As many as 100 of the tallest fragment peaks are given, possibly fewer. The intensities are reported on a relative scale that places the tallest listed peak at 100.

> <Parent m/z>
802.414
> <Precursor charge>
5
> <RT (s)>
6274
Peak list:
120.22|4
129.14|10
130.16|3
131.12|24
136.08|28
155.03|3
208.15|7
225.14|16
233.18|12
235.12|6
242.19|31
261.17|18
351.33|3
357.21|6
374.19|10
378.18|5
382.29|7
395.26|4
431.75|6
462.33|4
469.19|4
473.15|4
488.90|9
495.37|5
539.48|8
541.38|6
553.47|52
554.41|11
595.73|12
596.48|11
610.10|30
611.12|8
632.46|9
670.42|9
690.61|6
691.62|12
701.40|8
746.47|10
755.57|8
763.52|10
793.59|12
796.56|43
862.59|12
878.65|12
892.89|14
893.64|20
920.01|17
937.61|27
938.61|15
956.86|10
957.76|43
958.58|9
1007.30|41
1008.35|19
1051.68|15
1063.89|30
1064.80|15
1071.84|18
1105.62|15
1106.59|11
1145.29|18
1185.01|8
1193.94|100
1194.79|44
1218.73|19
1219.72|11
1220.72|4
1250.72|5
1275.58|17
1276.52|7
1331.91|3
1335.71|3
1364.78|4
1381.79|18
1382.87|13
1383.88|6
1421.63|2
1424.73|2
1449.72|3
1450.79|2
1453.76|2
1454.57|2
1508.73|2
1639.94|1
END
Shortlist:
  LQPGQVLHMVNELYPYIVEFEEEAKNPGLETHRK: strong, 90%
Mods: none; Molecular formula: C181H279N47O54S; Bonds covered: 14 of 33; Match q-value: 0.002; Source protein: Aprataxin (APTX, Q7Z2E3); Residues: 95-128; Observed mass: 4007.034 Da; Residues whose order the peaks leave open: L1-Q2, P3-E12, E19-E21, E23-K25, P27-L29, T31-K34
Assignments:
- y20^2+, 1193.94
- y16^2+, 957.76
- y20^3+, 796.56
- y17^2+, 1007.30
- b2, 242.19
- y18^2+, 1063.89
- imm. Y, 136.08
- y8, 937.61
- y19^2+, 1145.29
- y21^2+, 1275.58
- b2-17, 225.14
- y9, 1051.68
- y8 isotope, 938.61
- y1-18, 129.14
- y5, 670.42
- y12^2+, 690.61
- y4, 541.38
- b4-18, 378.18
- y8^2+, 469.19
- imm. F, 120.22
- y22^2+, 1331.91
- y13, 1508.73

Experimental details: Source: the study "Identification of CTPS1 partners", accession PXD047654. Material from Homo sapiens was analysed. The sample: strain: HEK293T; material: cells; extract: GFP-Trap immunoprecipitate, on-bead tryptic digest. Digested with trypsin. Tandem mass spectra were obtained on Orbitrap Fusion by means of HCD fragmentation. Expect fragment mass errors of up to 0.5 m/z.